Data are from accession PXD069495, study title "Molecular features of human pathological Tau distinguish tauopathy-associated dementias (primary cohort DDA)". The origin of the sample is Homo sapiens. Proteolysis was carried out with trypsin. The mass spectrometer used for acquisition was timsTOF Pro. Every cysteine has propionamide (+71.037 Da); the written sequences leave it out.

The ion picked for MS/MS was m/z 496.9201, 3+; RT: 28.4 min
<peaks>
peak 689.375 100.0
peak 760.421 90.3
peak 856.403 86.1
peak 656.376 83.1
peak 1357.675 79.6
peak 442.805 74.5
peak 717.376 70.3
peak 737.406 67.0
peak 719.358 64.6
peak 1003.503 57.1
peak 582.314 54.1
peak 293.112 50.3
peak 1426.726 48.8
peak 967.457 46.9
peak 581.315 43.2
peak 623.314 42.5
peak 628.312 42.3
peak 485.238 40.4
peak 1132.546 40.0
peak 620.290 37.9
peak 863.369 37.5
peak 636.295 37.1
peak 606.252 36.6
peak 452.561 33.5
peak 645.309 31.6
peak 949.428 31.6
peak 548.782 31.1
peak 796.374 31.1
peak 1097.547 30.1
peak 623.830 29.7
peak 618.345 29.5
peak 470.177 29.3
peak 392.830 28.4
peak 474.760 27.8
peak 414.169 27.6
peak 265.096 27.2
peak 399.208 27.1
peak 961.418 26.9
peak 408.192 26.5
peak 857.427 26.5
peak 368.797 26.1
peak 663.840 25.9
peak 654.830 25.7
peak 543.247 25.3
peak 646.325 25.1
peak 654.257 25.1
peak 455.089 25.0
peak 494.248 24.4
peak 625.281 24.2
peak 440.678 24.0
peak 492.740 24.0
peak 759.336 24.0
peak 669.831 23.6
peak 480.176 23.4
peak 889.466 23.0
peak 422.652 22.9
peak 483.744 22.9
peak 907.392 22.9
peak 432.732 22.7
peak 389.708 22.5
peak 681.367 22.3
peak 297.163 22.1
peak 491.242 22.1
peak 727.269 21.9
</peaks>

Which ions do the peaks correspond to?
491.24 y4 | 620.29 y5 | 719.36 y6 | 856.40 y7 | 492.74 y8++ | 1097.55 y9 | 293.11 b2 | 628.31 b10++ | 967.46 y8-NH3 | 483.74 y8-H2O++ | 654.83 y11-NH3++

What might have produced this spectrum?
YEVIQHVEEQSK
Probability: 99%
Alternatives: none found

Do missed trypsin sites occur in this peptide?
None present.

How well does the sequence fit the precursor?
The deviation from the calculated m/z of 496.9158 is +8.6 ppm.